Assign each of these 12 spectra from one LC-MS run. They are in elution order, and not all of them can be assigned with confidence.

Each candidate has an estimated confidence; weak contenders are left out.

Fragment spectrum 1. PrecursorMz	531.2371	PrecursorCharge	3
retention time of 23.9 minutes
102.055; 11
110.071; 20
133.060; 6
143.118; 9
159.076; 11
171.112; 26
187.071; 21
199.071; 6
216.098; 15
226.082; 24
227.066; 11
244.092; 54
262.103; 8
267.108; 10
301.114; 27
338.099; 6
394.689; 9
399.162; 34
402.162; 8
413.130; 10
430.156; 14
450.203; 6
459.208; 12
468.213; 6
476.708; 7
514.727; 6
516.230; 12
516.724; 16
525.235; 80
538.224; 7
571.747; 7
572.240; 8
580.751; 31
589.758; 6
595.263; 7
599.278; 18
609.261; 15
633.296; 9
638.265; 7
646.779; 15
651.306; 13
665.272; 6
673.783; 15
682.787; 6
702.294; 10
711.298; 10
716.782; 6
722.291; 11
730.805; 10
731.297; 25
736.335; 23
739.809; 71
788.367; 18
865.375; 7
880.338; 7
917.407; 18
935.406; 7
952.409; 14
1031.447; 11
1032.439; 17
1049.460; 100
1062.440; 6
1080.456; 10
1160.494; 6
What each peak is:
immonium E 102.055
immonium H 110.071
y(1) 133.060
a(2) 143.118
internal-GE-CO 159.076
b(2) 171.112
internal-GE 187.071
y(2)-H2O 244.092
y(2) 262.103
internal-EH 267.108
internal-GEN 301.114
y(3) 399.162
internal-GENE 430.156
y(8)^2 476.708
y(9)-H2O^2 516.230
y(9)-NH3^2 516.724
y(9)^2 525.235
internal-PSEHS 538.224
y(10)-H2O^2 580.751
y(10)^2 589.758
y(5) 599.278
y(11)-NH3^2 638.265
y(11)^2 646.779
internal-PSEHSI 651.306
y(12)-H2O^2 702.294
y(12)^2 711.298
y(13)-H2O^2 730.805
y(13)-NH3^2 731.297
y(6) 736.335
y(13)^2 739.809
y(7) 865.375
y(8) 952.409
y(9)-H2O 1031.447
y(9)-NH3 1032.439
y(9) 1049.460
b(10)-H2O 1062.440
b(10) 1080.456
y(10)-H2O 1160.494
Peptide call: IGENEPSEHSIHEN
ID confidence: 99%
Elemental formula: C65H98N20O27 | Matched intensity: 75% | Backbone bonds with an ion: 13 of 13 | Peptide ends: one end was not made by the enzyme

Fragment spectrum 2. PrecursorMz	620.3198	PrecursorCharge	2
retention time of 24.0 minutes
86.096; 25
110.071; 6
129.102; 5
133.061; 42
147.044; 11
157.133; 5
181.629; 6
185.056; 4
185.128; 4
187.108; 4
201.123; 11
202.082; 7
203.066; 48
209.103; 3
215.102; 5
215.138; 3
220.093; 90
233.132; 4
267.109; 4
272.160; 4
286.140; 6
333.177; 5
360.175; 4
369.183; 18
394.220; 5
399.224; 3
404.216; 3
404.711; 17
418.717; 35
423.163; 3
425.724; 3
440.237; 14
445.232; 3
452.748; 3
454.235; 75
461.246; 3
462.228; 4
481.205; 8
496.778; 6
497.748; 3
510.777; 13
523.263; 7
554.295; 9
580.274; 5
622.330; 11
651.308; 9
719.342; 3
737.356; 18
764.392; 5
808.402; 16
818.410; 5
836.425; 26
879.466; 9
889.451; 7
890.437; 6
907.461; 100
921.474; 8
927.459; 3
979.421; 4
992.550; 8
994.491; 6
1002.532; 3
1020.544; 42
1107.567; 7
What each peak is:
immonium L/I 86.096
immonium H 110.071
y(1) 133.061
internal-AI-CO 157.133
internal-AI 185.128
internal-VD-CO 187.108
internal-IS 201.123
y(2)-H2O 202.082
y(2)-NH3 203.066
internal-VD 215.102
y(2) 220.093
internal-HE 267.109
internal-AIS 272.160
internal-DVA 286.140
y(3) 333.177
b(6)-H2O^2 360.175
b(6)^2 369.183
b(3) 394.220
internal-DVAI 399.224
y(4) 404.216
b(7)^2 418.717
b(8)-H2O^2 445.232
b(8)^2 454.235
internal-HEVD 481.205
b(9)^2 510.777
b(4) 523.263
b(10)^2 554.295
b(5) 622.330
b(6)-H2O 719.342
b(6) 737.356
b(7)-H2O 818.410
b(7) 836.425
a(8) 879.466
b(8)-H2O 889.451
b(8)-NH3 890.437
b(8) 907.461
a(9) 992.550
b(9)-H2O 1002.532
b(9) 1020.544
Peptide call: KQHEVDVAISN
ID confidence: 99%
Elemental formula: C52H86N16O19 | Matched intensity: 82% | Backbone bonds with an ion: 8 of 10 | Peptide ends: one end was not made by the enzyme

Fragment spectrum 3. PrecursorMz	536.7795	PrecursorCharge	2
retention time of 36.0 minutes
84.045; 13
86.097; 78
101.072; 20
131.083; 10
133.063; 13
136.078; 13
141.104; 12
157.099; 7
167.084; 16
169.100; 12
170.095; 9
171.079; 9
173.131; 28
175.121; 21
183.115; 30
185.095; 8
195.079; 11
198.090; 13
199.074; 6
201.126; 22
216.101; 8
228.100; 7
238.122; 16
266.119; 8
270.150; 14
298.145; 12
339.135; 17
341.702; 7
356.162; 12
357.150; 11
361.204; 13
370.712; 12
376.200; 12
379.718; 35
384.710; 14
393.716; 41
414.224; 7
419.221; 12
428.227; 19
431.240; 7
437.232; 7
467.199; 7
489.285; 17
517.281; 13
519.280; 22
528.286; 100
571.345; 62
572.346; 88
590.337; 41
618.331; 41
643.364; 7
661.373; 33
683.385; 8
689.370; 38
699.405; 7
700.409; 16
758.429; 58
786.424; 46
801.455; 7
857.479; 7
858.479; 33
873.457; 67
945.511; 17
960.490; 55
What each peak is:
immonium Q-NH3 84.045
immonium L/I 86.097
a(1) 101.072
y(1) 175.121
b(2)-H2O 198.090
b(2)-NH3 199.074
b(2) 216.101
b(4)-H2O 356.162
b(4)-NH3 357.150
y(2) 361.204
y(4) 571.345
y(5) 699.405
y(7) 857.479
Peptide call: QSGTQPIWR
ID confidence: 75%
Next best: another sequence or form (25%)

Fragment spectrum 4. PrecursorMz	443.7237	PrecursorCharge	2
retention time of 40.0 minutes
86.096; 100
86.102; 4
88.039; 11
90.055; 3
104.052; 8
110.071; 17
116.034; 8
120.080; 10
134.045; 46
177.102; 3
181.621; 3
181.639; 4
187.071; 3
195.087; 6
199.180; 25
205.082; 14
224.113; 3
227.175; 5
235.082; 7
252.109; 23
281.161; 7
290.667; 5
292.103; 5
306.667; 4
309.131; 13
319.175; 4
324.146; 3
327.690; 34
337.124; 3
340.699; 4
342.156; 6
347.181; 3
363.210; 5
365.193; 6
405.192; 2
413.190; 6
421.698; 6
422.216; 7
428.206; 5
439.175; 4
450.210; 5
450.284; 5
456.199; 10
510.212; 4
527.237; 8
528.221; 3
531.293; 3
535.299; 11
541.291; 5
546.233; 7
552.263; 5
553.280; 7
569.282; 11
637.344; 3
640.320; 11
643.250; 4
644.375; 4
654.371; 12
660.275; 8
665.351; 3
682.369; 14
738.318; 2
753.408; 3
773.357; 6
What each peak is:
immonium L/I 86.096
immonium D 88.039
immonium H 110.071
y(1)-H2O 116.034
immonium F 120.080
y(1) 134.045
y(2)-H2O 187.071
internal-HG 195.087
a(2) 199.180
y(2) 205.082
internal-NH-CO 224.113
b(2) 227.175
internal-NH 252.109
internal-NHG 309.131
internal-HGF 342.156
internal-LNH 365.193
internal-LNHG 422.216
internal-NHGF 456.199
y(5)-H2O 528.221
b(5) 535.299
y(5) 546.233
y(6)-NH3 643.250
a(6) 654.371
y(6) 660.275
b(6) 682.369
b(7) 753.408
y(7) 773.357
Peptide call: LLNHGFAD
ID confidence: 99%
Elemental formula: C40H59N11O12 | Matched intensity: 65% | Backbone bonds with an ion: 6 of 7 | Peptide ends: one end was not made by the enzyme

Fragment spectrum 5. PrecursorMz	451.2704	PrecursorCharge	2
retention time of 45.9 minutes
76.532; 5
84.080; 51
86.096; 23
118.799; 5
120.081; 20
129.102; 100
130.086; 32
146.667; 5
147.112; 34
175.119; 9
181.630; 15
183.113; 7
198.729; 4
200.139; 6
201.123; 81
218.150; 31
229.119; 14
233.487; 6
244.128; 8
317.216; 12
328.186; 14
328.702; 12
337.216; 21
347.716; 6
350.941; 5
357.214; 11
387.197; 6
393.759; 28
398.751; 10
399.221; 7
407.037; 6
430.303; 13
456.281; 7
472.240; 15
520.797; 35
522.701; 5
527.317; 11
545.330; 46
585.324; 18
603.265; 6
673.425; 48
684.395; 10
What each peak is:
immonium K-NH3 84.080
immonium L/I 86.096
y(1)-H2O 129.102
y(1)-NH3 130.086
y(1) 147.112
y(2)-H2O 200.139
a(2) 201.123
y(2) 218.150
b(2) 229.119
internal-KD 244.128
y(3) 317.216
internal-DLV 328.186
y(6)-NH3^2 328.702
y(6)^2 337.216
b(3) 357.214
y(7)^2 393.759
y(4) 430.303
internal-KDLV 456.281
b(4) 472.240
y(5)-H2O 527.317
y(5) 545.330
b(5) 585.324
y(6) 673.425
b(6) 684.395
Peptide call: DLKDLVAK
ID confidence: 99%
Elemental formula: C40H72N10O13 | Matched intensity: 80% | Backbone bonds with an ion: 7 of 7 | Peptide ends: one end was not made by the enzyme

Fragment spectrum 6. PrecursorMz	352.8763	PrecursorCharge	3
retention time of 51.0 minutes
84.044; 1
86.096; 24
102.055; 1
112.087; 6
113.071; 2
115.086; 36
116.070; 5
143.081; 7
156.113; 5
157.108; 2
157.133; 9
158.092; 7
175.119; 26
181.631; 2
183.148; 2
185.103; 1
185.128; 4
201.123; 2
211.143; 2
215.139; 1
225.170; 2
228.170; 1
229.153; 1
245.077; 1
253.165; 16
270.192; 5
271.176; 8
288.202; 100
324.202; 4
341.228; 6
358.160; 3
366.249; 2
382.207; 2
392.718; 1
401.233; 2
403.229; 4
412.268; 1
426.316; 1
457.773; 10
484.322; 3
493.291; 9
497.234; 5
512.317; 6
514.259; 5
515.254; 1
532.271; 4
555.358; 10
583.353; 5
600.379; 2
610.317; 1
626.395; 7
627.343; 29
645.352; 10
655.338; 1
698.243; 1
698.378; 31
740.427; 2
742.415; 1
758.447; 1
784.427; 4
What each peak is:
immonium E-H2O 84.044
immonium L/I 86.096
immonium E 102.055
immonium R-NH3 112.087
a(2) 115.086
b(2) 143.081
y(1)-H2O 157.108
internal-AL-CO 157.133
y(1)-NH3 158.092
y(1) 175.119
internal-AL 185.128
a(3) 228.170
internal-ED 245.077
y(2)-H2O 270.192
y(2)-NH3 271.176
y(2) 288.202
internal-ALR 341.228
internal-LED 358.160
y(6)-NH3^2 392.718
y(6)^2 401.233
y(3) 403.229
b(4) 412.268
y(7)^2 457.773
y(8)^2 493.291
internal-LRLE 512.317
y(4)-H2O 514.259
y(4) 532.271
y(5)-H2O 627.343
y(5) 645.352
y(6)-NH3 784.427
Peptide call: AALRLEDLR
ID confidence: 99%
Elemental formula: C45H81N15O14 | Matched intensity: 73% | Backbone bonds with an ion: 8 of 8 | Peptide ends: one end was not made by the enzyme

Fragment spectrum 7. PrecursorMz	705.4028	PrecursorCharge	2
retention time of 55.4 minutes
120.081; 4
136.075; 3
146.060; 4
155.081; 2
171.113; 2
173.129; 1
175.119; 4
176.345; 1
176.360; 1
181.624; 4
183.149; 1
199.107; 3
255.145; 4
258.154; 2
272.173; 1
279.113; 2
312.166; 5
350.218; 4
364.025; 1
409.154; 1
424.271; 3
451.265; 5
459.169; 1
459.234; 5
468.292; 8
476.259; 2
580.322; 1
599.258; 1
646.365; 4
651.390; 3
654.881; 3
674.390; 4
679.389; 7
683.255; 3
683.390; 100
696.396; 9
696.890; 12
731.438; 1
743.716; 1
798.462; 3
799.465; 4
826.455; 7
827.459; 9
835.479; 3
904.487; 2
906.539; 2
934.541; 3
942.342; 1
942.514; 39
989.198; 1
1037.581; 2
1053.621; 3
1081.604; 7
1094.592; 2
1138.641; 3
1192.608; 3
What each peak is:
immonium F 120.081
internal-PG 155.081
a(2) 171.113
y(1) 175.119
b(2) 199.107
y(2)-NH3 255.145
y(2) 272.173
y(3)-NH3 312.166
b(4)-NH3 451.265
y(4)-NH3 459.234
b(4) 468.292
y(4) 476.259
y(13)-NH3^2 646.365
a(7) 651.390
y(13)^2 654.881
y(6) 674.390
b(7) 679.389
precursor-H2O^2 696.396
precursor-NH3^2 696.890
b(9) 835.479
b(10) 934.541
y(10) 942.514
a(11) 1053.621
b(11) 1081.604
b(12) 1138.641
Peptide call: TPLRPGGGVVFGPR
ID confidence: 99%
Elemental formula: C64H104N20O16 | Matched intensity: 45% | Backbone bonds with an ion: 10 of 13

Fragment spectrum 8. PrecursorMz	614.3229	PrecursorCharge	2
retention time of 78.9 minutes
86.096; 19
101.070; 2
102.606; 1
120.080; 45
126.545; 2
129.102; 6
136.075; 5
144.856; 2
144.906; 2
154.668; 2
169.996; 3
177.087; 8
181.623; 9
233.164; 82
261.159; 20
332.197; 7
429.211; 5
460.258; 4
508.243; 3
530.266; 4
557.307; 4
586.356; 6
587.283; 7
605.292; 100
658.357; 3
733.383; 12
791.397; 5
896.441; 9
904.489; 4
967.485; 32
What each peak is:
immonium L/I 86.096
immonium F 120.080
immonium Y 136.075
y(2) 177.087
a(2) 233.164
b(2) 261.159
b(3) 332.197
internal-PPSF 429.211
internal-AYKP 460.258
y(5) 508.243
y(6)-H2O 587.283
y(6) 605.292
y(7) 733.383
y(8) 896.441
b(8) 904.489
y(9) 967.485
Peptide call: FIAYKPPSFTG
ID confidence: 99%
Elemental formula: C61H86N12O15 | Matched intensity: 88% | Backbone bonds with an ion: 7 of 10 | Protein: Ribulose bisphosphate carboxylase small subunit 1A, chloroplastic (RBCS-1A, P10795) | Taxon: Arabidopsis thaliana | Peptide ends: one end was not made by the enzyme

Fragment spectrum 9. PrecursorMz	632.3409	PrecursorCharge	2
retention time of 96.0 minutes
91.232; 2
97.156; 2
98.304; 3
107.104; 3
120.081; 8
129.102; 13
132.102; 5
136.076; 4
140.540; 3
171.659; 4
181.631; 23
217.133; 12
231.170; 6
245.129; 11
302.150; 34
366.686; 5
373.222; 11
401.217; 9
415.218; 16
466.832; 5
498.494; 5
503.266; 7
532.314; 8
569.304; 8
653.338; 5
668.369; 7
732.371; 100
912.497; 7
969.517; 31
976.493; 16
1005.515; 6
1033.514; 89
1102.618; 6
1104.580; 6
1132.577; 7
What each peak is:
immonium F 120.081
y(1) 132.102
internal-PF-CO 217.133
y(2) 231.170
internal-PF 245.129
internal-PFG 302.150
b(6)^2 366.686
internal-VPFG 401.217
b(7)^2 415.218
y(5) 532.314
b(5)-CH4SO 569.304
b(6)-CH4SO 668.369
b(6) 732.371
b(8)-CH4SO 912.497
b(9)-CH4SO 969.517
b(8) 976.493
a(9) 1005.515
b(9) 1033.514
a(10) 1104.580
b(10) 1132.577
Peptide call: RLM[Oxidation]TDVPFGVL
ID confidence: 99%
Elemental formula: C57H94N14O16S | Matched intensity: 81% | Backbone bonds with an ion: 5 of 10 | Peptide ends: one end was not made by the enzyme

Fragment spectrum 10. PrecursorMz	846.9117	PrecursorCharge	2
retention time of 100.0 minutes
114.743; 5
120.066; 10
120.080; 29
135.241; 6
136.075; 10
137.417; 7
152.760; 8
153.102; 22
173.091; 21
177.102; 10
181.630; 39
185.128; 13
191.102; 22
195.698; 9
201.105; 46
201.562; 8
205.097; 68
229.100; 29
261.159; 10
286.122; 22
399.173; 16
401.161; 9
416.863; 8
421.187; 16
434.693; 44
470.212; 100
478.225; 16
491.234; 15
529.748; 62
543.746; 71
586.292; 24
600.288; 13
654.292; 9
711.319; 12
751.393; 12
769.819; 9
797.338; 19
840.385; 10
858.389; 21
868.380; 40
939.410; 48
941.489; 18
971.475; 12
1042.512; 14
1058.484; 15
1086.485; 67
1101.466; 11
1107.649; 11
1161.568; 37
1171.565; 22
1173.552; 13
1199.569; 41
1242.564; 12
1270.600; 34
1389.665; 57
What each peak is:
y(1) 120.066
immonium F 120.080
immonium Y 136.075
y(2)-H2O 173.091
a(2) 177.102
y(2) 191.102
b(2) 205.097
internal-PMG 286.122
y(10) 941.489
y(12) 1161.568
b(13) 1242.564
Peptide call: FGVPMGYGGPHAAFLAT
ID confidence: 90%
Elemental formula: C80H113N19O20S | Matched intensity: 19% | Backbone bonds with an ion: 6 of 16 | Peptide ends: one end was not made by the enzyme

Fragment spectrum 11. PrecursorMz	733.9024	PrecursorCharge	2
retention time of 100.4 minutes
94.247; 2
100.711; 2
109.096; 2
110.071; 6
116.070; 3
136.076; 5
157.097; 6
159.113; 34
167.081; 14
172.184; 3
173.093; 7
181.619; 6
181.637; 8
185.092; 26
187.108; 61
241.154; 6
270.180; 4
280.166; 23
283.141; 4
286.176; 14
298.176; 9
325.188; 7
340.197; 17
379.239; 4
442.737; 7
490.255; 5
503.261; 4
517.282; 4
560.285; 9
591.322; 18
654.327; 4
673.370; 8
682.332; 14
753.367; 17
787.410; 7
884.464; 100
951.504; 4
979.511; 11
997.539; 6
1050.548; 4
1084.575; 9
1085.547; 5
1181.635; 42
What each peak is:
immonium H 110.071
immonium Y 136.076
internal-PS-CO 157.097
a(2) 159.113
internal-PS-H2O 167.081
internal-PS 185.092
b(2) 187.108
internal-PSI-H2O 280.166
b(3) 286.176
internal-PSI 298.176
internal-IPN 325.188
y(3) 340.197
y(8)^2 442.737
y(4) 503.261
y(5) 560.285
y(11)^2 591.322
y(6) 673.370
internal-PNLGYH 682.332
y(7) 787.410
y(8) 884.464
y(9) 997.539
y(10) 1084.575
y(11) 1181.635
Peptide call: SVVPSIPNLGYHAL
ID confidence: 99%
Elemental formula: C68H107N17O19 | Matched intensity: 81% | Backbone bonds with an ion: 10 of 13 | Peptide ends: one end was not made by the enzyme

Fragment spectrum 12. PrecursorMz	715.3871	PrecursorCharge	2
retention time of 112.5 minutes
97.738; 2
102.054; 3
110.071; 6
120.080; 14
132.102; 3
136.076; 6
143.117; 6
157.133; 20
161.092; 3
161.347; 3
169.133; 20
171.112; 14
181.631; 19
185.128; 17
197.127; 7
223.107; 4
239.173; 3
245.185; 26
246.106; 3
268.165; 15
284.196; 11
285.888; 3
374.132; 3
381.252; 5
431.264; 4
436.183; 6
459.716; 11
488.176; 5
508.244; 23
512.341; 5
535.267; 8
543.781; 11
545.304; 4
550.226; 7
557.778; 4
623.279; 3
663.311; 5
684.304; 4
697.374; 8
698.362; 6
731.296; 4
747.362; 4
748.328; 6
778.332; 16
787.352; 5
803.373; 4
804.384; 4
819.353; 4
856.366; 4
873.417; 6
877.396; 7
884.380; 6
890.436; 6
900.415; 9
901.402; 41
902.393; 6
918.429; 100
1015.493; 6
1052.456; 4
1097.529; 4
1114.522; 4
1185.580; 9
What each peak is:
immonium F 120.080
y(1) 132.102
a(2) 143.117
internal-AL-CO 157.133
internal-PV-CO 169.133
b(2) 171.112
internal-AL 185.128
internal-PV 197.127
y(2) 245.185
internal-PVA 268.165
b(3) 284.196
internal-NSDG 374.132
b(4) 431.264
y(5) 512.341
b(5) 545.304
b(7) 747.362
b(8)-NH3 787.352
b(8) 804.384
a(9) 890.436
b(9)-H2O 900.415
b(9)-NH3 901.402
b(9) 918.429
b(10) 1015.493
b(11)-NH3 1097.529
b(12) 1185.580
Peptide call: VALFNSDGNPVAIL
ID confidence: 99%
Elemental formula: C65H104N16O20 | Matched intensity: 61% | Backbone bonds with an ion: 10 of 13 | Protein: ATP sulfurylase 1, chloroplastic (APS1, Q9LIK9) | Taxon: Arabidopsis thaliana | Peptide ends: one end was not made by the enzyme

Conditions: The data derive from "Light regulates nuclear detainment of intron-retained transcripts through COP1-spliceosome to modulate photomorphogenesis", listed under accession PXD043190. Biological source: Arabidopsis thaliana. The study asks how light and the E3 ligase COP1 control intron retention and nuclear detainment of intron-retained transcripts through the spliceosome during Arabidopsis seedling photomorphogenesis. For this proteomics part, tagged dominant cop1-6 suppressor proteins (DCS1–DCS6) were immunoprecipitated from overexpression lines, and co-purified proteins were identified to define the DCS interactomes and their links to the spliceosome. Recorded for this sample: genotype: DCS1 overexpression (YFP tag); treatment: immunoprecipitation bait DCS1 (YFP tag). The peptides come from proteins digested with trypsin. Precursors were fragmented using HCD; instrument: Orbitrap Fusion.